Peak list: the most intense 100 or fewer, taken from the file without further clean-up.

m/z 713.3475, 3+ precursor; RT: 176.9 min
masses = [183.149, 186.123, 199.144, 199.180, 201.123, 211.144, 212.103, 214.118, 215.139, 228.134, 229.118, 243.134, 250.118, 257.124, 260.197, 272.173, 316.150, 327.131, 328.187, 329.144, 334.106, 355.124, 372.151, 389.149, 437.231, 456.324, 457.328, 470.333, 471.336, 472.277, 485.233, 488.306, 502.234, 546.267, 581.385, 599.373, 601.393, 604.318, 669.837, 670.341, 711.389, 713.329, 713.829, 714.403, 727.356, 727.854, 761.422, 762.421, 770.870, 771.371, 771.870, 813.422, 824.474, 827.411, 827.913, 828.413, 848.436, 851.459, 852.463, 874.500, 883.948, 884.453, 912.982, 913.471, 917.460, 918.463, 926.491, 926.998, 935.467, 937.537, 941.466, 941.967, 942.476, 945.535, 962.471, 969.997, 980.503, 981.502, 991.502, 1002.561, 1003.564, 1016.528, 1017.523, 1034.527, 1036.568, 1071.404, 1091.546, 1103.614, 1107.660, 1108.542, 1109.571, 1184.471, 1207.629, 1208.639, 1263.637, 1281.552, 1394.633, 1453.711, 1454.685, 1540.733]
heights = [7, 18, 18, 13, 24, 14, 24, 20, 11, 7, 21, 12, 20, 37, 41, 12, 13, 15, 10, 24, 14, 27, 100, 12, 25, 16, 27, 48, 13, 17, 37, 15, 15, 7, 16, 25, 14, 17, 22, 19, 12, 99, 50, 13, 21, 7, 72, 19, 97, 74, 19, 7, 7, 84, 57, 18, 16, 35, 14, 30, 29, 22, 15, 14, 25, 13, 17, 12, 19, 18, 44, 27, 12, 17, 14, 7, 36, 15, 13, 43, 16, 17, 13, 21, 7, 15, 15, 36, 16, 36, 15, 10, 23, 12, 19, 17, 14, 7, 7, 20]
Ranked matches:
  (carb)-NVDLLSDMVQEHDEPILK 90%
Elemental formula: C91H148N24O33S; Error: -7.2 ppm; Protein match: Nucleosome assembly protein 1-like 1 (NAP1L1, P55209); Location: 177-194; Taxon: Homo sapiens; Measured neutral mass: 2137.021 Da; Order taken from the database: N1-V2, H12-D13, P15-I16, L17-K18
Fragment annotation: 372.151 b3; 770.870 y13++; 827.411 y14++; 771.371 y13++ isotope; 827.913 y14++ isotope; 470.333 y4; 941.466 y16++; 260.197 y2; 257.124 b2; 485.233 b4; 1108.542 y9; 980.503 y8; 851.459 y7; 883.948 y15++; 941.967 y16++ isotope; 355.124 b3-NH3; 599.373 y5; 201.123 internal LS; 1207.629 y10; 884.453 y15++ isotope; 669.837 y11++; 727.356 y12++; 229.118 internal DL; 1540.733 y13; 670.341 y11++ isotope; 771.870 y13++ 2nd isotope; 828.413 y14++ 2nd isotope; 604.318 y10++; 981.502 y8 isotope; 1091.546 y9-NH3; 334.106 internal SDM; 211.144 internal PI; 852.463 y7 isotope; 471.336 y4 isotope; 316.150 internal LSD; 942.476 y16++ 2nd isotope; 1208.639 y10 isotope; 328.187 internal VDL; 546.267 y9-NH3++; 1453.711 y12; 183.149 internal PI-CO; 228.134 internal VQ; 727.854 y12++ isotope
Likely interfering peptide: IWHPNISSVTGAIC(cam)LDILK [z=3] - 437.231 b3; 488.306 y4; 601.393 y5; 761.422 y6; 848.436 b7; 874.500 y7; 935.467 b8; 1002.561 y9; 1103.614 y10

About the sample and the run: The material is from Homo sapiens. Sample conditions: material: cell lysate tryptic digest; method: 1D RP UHPLC-MS/MS, 240 min gradient. The digestion used trypsin. Peptides were fragmented with HCD.